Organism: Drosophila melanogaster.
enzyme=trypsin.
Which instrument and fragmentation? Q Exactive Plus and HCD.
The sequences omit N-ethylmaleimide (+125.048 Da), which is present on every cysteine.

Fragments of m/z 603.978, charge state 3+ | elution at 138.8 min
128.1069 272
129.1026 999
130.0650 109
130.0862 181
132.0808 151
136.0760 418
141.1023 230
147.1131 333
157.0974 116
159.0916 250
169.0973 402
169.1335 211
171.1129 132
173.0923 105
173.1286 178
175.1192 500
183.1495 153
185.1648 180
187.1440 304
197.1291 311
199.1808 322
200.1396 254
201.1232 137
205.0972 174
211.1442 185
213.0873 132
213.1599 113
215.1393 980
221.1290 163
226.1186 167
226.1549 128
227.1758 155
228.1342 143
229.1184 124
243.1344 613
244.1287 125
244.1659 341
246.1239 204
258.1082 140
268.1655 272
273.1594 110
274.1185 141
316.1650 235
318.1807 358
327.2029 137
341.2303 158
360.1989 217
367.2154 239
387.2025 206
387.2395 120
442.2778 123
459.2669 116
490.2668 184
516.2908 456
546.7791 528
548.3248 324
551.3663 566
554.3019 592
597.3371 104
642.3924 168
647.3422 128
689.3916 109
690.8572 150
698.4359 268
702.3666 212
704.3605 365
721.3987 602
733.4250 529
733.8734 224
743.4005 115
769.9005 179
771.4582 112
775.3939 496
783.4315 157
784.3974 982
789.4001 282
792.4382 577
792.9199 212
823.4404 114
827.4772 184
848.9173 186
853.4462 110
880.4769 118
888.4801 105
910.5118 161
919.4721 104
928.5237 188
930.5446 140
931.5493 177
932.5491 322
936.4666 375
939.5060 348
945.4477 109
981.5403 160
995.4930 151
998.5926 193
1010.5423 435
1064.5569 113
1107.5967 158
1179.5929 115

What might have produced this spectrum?
1. LETSSIDKFSWGVANR: 99%

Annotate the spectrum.
y1 +R 175.1192, y3 +AN 360.1989, y4 +V 459.2669, y5 +G 516.2908, y6 +W 702.3666, y7 +S 789.4001, y8 +F 936.4666, y9 +K 1064.5569, y10 +D 1179.5929, y13++ +SSI 733.8734, y14++ +T 784.3974, y15++ +E 848.9173, b2 +LE 243.1344, y14-H2O++ 775.3939, a2 215.1393, int. GVA 228.1342, imm W 159.0916

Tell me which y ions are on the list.
y1, y3, y4, y5, y6, y7, y8, y9, y10, y13, y14 and y15.